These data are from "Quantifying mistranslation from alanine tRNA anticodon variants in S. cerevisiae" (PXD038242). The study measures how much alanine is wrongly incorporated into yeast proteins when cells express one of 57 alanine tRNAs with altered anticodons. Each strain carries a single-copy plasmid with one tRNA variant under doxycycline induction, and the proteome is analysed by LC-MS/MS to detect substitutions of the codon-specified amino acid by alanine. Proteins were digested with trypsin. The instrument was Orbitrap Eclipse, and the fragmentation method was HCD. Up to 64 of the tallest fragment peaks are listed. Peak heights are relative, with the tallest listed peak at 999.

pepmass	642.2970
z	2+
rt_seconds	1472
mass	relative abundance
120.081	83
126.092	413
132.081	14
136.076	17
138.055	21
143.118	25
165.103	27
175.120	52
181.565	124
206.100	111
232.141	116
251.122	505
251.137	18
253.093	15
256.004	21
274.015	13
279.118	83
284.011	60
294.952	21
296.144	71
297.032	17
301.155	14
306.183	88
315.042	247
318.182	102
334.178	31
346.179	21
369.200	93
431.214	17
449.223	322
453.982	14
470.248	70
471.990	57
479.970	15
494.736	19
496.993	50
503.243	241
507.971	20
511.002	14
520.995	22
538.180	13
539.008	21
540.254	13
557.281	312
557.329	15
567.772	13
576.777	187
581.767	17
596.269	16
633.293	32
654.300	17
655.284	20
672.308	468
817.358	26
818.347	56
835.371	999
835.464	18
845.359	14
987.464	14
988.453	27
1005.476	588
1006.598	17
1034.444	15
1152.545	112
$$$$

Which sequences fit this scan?
MFK(ac)YDSTHGR (very high, 99%)

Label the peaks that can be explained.
120.08 -> imm F, 126.09 -> imm K(ac)-NH3, 136.08 -> imm Y, 143.12 -> imm K(ac), 175.12 -> y1, 232.14 -> y2, 251.12 -> a2, 279.12 -> b2, 306.18 -> int. K(ac)Y-CO, 318.18 -> int. FK(ac), 334.18 -> int. K(ac)Y, 369.20 -> y3, 431.21 -> b3-H2O, 449.22 -> b3, 470.25 -> y4, 503.24 -> y8++, 540.25 -> y5-NH3, 557.28 -> y5, 567.77 -> y9-H2O++, 576.78 -> y9++, 596.27 -> int. FK(ac)YD, 633.29 -> p-H2O++, 654.30 -> y6-H2O, 655.28 -> y6-NH3, 672.31 -> y6, 817.36 -> y7-H2O, 818.35 -> y7-NH3, 835.37 -> y7, 987.46 -> y8-H2O, 988.45 -> y8-NH3, 1005.48 -> y8, 1034.44 -> b8-H2O, 1152.55 -> y9

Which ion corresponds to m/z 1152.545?
That peak, m/z 1152.545, is y9: the last 9 residues (FKYDSTHGR), charge 1+.

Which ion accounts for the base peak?
Ion y7 is the peak at m/z 835.371: the last 7 residues (YDSTHGR), charge 1+.

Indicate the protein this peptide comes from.
Glyceraldehyde-3-phosphate dehydrogenase 2 (TDH2, P00358), residues 44 to 53 (shared; other genes: 1).

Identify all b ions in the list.
b2 and b3.